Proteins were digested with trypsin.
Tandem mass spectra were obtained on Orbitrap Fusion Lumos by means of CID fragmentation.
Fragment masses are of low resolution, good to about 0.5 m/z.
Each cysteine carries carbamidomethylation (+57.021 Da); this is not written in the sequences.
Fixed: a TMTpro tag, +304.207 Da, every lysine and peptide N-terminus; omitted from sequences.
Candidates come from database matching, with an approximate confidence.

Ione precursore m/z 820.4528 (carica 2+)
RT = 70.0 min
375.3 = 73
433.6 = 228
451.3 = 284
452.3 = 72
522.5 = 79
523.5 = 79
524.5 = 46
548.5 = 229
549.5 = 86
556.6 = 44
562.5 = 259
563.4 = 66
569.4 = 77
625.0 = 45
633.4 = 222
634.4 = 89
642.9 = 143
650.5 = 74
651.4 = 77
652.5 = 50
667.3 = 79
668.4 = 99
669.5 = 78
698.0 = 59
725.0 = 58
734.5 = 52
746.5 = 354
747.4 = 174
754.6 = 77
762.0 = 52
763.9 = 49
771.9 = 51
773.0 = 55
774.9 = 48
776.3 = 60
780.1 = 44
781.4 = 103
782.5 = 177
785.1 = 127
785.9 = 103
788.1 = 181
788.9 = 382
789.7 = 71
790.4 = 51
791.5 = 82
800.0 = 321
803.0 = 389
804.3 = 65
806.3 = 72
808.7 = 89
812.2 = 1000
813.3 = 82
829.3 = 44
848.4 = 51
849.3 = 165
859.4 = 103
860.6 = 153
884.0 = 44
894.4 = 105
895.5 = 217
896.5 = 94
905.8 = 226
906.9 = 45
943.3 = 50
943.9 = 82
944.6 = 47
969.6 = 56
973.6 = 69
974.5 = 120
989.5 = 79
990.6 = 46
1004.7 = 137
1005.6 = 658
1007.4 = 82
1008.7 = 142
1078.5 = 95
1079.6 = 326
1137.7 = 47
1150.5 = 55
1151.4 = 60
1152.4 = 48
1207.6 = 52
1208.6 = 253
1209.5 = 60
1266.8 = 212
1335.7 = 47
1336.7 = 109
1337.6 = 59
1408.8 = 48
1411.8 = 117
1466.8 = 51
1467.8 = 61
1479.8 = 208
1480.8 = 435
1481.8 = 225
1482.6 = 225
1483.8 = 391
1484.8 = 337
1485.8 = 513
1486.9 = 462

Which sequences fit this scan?
QEAILNYESLR
Certainty: 99%

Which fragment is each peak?
b4 (746.5), b2 (562.5), b3 (633.4), b4 isotope (747.4), y7 (894.4), y6 (781.4), b5 (859.4), y9 (1078.5), b3 isotope (634.4), y8 (1007.4), y5 (667.3), y8-H2O (989.5), y5-NH3 (650.5), y3 (375.3), b6 (973.6), b2 isotope (563.4), y10 (1207.6), b9-NH3 (1335.7)